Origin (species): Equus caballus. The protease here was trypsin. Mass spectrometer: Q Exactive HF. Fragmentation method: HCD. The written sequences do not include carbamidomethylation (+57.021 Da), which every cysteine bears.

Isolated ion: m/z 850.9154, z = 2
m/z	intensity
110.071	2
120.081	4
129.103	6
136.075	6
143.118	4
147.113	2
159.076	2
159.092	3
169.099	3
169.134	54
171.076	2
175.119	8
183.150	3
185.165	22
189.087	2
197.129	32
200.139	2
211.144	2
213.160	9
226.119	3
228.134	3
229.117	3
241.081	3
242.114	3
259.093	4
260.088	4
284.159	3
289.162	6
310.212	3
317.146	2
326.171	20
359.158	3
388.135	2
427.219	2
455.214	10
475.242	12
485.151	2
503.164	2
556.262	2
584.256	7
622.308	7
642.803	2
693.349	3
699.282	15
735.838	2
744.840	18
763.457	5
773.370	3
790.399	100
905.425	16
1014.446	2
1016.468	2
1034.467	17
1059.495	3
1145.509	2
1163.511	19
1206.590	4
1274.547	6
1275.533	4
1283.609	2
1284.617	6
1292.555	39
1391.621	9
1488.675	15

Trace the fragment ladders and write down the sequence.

The precursor ion at m/z 850.9154 carries charge 2+, so its neutral mass is 1699.816 Da.

Start at 19.018 (water plus a proton) and follow the y series from the C-terminus:
y1 175.119: +156.101 = R
y2 289.162: +114.043 = N
y3 475.242: +186.080 = W
y4 622.308: +147.066 = F
y5 693.349: +71.041 = A
y6 790.399: +97.050 = P
y7 905.425: +115.026 = D
y8 1034.467: +129.042 = E
y9 1163.511: +129.044 = E
y10 1292.555: +129.044 = E
y11 1391.621: +99.066 = V
y12 1488.675: +97.054 = P
MH+ - last y ion: 212.15 = a gap (could be L/I + V, in either order)

Here is the b series, read from the N-terminus and starting from a proton (1.007):
b2 213.160: +212.153 = a gap (could be L/I + V, in either order)
b3 310.212: +97.052 = P

The steps fix (212.153 Da)PVEEEDPAFWNR, where a mass stands for residues that they leave open.

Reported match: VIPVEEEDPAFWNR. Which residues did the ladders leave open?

VI accounts for the 212.153 gap (calc. 212.152).
Calculated mass 1699.821 Da; observed 1699.816 Da.

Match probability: 99%
Identified fragments:
mz,ion
120.081,immonium F
159.092,immonium W
169.099,int. PA
169.134,int. PV-CO
175.119,y1
183.150,int. IP-CO
185.165,a2
197.129,int. PV
211.144,int. IP
213.160,b2
229.117,int. VE
241.081,int. EE-H2O
259.093,int. EE
289.162,y2
310.212,b3
326.171,int. PVE
388.135,int. EEE
455.214,int. PVEE
475.242,y3
503.164,int. EEED
584.256,int. PVEEE
622.308,y4
693.349,y5
699.282,int. PVEEED
735.838,y12-H2O^2+
744.840,y12^2+
773.370,y6-NH3
790.399,y6
905.425,y7
1034.467,y8
1145.509,y9-H2O
1163.511,y9
1274.547,y10-H2O
1275.533,y10-NH3
1292.555,y10
1391.621,y11
1488.675,y12